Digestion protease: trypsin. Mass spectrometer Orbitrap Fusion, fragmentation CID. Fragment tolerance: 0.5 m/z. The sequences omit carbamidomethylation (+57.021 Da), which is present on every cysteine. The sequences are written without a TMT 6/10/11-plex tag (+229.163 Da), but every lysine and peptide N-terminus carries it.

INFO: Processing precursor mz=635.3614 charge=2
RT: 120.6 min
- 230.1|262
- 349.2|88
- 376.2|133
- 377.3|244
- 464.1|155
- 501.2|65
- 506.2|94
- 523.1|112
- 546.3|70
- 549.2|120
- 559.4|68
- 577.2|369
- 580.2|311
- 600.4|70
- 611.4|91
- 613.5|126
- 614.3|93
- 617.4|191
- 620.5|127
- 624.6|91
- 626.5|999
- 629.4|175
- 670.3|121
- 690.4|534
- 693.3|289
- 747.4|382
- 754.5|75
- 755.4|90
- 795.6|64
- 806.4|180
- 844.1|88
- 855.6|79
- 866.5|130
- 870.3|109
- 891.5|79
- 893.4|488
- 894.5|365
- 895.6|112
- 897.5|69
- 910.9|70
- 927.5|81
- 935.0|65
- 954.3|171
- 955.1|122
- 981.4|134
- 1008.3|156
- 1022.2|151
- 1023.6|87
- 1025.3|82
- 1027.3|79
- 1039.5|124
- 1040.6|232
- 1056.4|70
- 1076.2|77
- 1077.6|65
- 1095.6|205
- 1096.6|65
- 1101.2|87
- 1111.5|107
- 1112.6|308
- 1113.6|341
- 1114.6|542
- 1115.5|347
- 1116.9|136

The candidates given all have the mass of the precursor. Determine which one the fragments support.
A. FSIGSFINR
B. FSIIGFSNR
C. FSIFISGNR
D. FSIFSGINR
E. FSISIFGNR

FSIIGFSNR, option B. Matched b and y ions per candidate: 9 for A, 14 for B, 9 for C, 10 for D and 8 for E.

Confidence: high
Peak labels:
- a1, 349.2
- y3, 376.2
- b1, 377.3
- b2, 464.1
- y4, 523.1
- a3, 549.2
- b3-H2O, 559.4
- b3, 577.2
- y5, 580.2
- parent-H2O++, 626.5
- b4, 690.4
- y6, 693.3
- b5, 747.4
- y7, 806.4
- y8, 893.4
- b7, 981.4
- b8-H2O, 1077.6
- b8, 1095.6
- b8 isotope, 1096.6